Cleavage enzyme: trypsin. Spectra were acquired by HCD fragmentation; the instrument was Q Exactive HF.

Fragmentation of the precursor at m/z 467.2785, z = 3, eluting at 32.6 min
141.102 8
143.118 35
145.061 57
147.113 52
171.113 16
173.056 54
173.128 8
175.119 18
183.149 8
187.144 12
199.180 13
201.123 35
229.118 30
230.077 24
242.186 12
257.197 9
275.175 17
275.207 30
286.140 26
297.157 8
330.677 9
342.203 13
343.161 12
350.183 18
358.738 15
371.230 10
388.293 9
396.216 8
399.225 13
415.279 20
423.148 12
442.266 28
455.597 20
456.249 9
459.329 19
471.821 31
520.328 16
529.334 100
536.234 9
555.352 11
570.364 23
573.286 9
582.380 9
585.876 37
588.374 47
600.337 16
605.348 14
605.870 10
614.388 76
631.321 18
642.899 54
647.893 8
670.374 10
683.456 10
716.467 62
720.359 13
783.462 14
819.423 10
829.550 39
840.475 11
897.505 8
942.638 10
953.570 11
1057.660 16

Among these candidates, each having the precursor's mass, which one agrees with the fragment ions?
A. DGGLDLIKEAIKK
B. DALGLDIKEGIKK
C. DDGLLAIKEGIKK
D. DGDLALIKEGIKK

The peptide is DGGLDLIKEAIKK (A).

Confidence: very strong
Fragment annotation: {"143.12": "internal GL-CO", "145.06": "a2", "147.11": "y1", "171.11": "internal GL", "173.06": "b2", "201.12": "internal LD-CO", "229.12": "internal LD", "230.08": "b3", "242.19": "internal IK", "257.20": "y2-H2O", "275.21": "y2", "286.14": "internal GLD", "342.20": "internal LDL", "343.16": "b4", "358.74": "y6++", "371.23": "internal IKE", "388.29": "y3", "399.23": "internal GLDL", "415.28": "y7++", "442.27": "internal IKEA", "459.33": "y4", "471.82": "y8++", "520.33": "y9-H2O++", "529.33": "y9++", "570.36": "y5-H2O", "585.88": "y10++", "588.37": "y5", "605.87": "y11-NH3++", "614.39": "y11++", "642.90": "y12++", "716.47": "y6", "829.55": "y7", "942.64": "y8", "1057.66": "y9"}